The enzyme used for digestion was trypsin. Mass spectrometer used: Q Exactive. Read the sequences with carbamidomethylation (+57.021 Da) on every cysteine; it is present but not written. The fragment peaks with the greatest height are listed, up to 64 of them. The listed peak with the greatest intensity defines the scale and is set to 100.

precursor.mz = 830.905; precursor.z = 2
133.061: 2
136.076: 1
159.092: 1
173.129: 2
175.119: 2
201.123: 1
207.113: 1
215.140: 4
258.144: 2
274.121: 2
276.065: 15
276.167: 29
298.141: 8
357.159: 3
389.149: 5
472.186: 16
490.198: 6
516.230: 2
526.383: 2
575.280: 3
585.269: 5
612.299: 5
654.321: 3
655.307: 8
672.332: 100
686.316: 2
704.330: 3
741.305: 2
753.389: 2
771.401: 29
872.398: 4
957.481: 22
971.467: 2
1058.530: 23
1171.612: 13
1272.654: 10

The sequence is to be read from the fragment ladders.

The 2+ precursor ion, m/z 830.905, has neutral mass 1659.795 Da.

The y ladder begins at 19.018 (water plus a proton) and is read from the C-terminus:
y1 175.119: +156.101 = R
y2 276.167: +101.048 = T
y ion 575.280: +299.113 = unidentified residues
y ion 672.332: +97.052 = P
y ion 771.401: +99.069 = V
y ion 957.481: +186.080 = W
y ion 1058.530: +101.049 = T
y ion 1171.612: +113.082 = L/I
y ion 1272.654: +101.042 = T
Difference between MH+ and the last y ion: 388.15 = unidentified residues

b series, N-terminal end first, starting from the mass of a proton (1.007):
b2 276.065: +275.058 = a gap (could be C(+57.02) + D, in either order)
b3 389.149: +113.084 = L/I
b4 490.198: +101.049 = T
b6 704.330: +214.132 = a gap (could be L/I + T, in either order)

What the steps support is {275.058}LTLTWVP{299.113}TR; they leave the rest open. I and L are not distinguished.

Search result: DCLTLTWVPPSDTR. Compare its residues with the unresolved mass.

DC[+57.0215] weighs 275.058, for the gap of 275.058.
PSD weighs 299.112, for the gap of 299.113.
Total: 1659.793 Da calculated, 1659.795 Da from the precursor.

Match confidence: 0.99
Fragment matches: {"W immonium": 159.092, "y_1": 175.119, "internal-LT": 215.140, "internal-CL": 274.121, "b_2": 276.065, "y_2": 276.167, "b_3": 389.149, "b_4-H2O": 472.186, "b_4": 490.198, "y_5": 575.280, "b_5-H2O": 585.269, "y_6-H2O": 654.321, "y_6-NH3": 655.307, "y_6": 672.332, "b_6-H2O": 686.316, "b_6": 704.330, "y_7-H2O": 753.389, "y_7": 771.401, "b_7-H2O": 872.398, "y_8": 957.481, "b_8-H2O": 971.467, "y_9": 1058.530, "y_10": 1171.612, "y_11": 1272.654}